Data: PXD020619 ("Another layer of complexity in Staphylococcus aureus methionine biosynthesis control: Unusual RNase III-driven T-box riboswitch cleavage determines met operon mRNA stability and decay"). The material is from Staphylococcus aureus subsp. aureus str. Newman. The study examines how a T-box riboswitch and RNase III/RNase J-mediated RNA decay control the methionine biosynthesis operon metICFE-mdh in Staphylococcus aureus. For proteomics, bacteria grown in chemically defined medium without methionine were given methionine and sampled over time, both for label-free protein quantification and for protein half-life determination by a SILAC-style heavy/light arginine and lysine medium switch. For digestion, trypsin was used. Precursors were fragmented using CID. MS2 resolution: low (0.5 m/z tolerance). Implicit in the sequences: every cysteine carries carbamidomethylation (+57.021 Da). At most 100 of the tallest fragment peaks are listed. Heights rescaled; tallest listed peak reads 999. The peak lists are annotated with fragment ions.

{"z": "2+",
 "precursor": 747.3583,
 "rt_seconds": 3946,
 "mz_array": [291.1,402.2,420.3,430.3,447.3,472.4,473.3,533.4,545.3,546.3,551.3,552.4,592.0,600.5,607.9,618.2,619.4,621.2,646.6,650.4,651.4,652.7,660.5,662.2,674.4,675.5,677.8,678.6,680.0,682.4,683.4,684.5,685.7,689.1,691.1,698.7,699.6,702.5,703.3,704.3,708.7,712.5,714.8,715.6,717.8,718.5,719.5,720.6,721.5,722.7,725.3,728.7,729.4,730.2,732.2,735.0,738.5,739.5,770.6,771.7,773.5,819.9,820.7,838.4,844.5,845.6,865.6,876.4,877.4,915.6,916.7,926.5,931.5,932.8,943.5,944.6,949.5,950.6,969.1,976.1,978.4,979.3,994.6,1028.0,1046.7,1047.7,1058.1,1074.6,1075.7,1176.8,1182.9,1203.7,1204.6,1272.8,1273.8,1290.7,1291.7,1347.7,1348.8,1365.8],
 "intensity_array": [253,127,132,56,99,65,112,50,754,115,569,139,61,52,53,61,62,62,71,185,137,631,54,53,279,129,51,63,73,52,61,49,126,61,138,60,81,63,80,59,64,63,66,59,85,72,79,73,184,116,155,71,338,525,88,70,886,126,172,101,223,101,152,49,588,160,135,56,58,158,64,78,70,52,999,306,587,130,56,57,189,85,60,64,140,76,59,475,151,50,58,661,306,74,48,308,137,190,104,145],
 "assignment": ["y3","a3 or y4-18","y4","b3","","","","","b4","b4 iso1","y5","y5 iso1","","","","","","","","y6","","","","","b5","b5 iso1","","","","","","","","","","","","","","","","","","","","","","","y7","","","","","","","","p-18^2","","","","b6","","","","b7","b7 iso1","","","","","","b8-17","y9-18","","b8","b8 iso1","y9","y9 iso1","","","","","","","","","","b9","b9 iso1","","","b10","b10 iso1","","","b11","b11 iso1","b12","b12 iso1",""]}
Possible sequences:
- RICDEVAVMESGK [0.99]
Formula: C60H104N18O22S2
Precursor mass error: +0.4 ppm
Explained intensity: 57%
Backbone bonds with an ion: 10 of 12
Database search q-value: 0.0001
From protein: Methionine import ATP-binding protein MetN 2 (metN2, Q99VG8)
Location: 206-218
Protein's organism: Staphylococcus aureus
Residues the ladder does not order: R1-C3